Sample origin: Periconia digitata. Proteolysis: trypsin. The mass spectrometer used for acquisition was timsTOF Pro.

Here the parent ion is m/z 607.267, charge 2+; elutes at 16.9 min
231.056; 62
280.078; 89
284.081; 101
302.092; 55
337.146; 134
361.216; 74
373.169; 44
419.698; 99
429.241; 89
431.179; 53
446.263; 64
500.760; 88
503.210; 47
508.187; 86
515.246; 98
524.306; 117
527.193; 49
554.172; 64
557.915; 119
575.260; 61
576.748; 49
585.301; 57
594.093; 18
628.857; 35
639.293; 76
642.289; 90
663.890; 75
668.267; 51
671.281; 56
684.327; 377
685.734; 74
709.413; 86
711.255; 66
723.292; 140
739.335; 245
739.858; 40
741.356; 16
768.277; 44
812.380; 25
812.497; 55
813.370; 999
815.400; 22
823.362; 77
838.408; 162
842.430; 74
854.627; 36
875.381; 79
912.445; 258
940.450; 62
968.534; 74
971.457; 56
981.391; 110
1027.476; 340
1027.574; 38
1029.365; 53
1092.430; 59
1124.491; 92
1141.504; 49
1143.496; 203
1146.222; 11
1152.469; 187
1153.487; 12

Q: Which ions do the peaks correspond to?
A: 524.306 is y4, 684.327 is y5, 813.370 is y6, 912.445 is y7, 1027.476 is y8, 1124.491 is y9-H2O

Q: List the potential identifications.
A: ADDVEC[+57.0215]TYIK, confident, 99%

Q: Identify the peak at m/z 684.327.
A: At m/z 684.327: y5, corresponding to the last 5 residues (CTYIK), charge 1+.

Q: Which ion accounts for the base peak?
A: Assignment for m/z 813.370: y6, i.e. the last 6 residues (ECTYIK), charge 1+.